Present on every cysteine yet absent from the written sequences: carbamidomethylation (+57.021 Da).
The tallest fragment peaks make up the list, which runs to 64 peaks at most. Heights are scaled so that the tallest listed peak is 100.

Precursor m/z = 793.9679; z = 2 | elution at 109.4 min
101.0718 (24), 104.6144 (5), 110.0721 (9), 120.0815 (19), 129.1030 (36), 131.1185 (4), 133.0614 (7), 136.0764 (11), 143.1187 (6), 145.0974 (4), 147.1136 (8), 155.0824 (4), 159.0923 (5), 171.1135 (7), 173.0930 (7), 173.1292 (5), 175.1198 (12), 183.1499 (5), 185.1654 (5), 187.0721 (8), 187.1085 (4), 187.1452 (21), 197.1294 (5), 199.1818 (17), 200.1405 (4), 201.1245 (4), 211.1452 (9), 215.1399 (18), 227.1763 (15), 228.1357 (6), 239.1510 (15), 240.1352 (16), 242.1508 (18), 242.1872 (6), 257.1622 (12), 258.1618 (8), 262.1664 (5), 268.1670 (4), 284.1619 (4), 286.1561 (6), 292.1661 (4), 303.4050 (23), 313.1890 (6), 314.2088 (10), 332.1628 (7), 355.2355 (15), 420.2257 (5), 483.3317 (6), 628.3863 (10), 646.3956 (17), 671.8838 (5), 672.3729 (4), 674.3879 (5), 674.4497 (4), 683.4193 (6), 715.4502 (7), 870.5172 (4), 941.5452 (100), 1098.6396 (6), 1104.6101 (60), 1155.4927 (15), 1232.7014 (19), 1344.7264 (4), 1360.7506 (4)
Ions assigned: 101.07 is imm Q | 136.08 is imm Y | 173.13 is internal LS-CO | 175.12 is y1 | 199.18 is a2 | 200.14 is internal NL-CO | 201.12 is internal LS | 227.18 is b2 | 228.14 is internal NL | 242.15 is internal LQ | 257.16 is internal QK | 292.17 is internal KY | 314.21 is internal LLS | 355.24 is b3 | 420.23 is internal QKY | 483.33 is b4 | 628.39 is b5-H2O | 646.40 is b5 | 671.88 is y11-H2O 2+ | 672.37 is y11-NH3 2+ | 715.45 is y6 | 941.55 is y8 | 1104.61 is y9 | 1232.70 is y10
Best candidate: LLQKYPENLLSLR
Probability correct: 0.99
PTMs: none | Molecular formula: C73H123N19O20 | Matched intensity: 53% | Bonds covered: 6 of 12 | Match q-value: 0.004 | Protein: Troponin C-akin-1 protein (Tina-1, Q9W0Y1) | Observed mass: 1585.921 Da

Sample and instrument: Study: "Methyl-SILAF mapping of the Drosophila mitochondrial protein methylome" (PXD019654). The biological material was derived from Drosophila melanogaster. Protease for the digest: trypsin. Frag. method: HCD.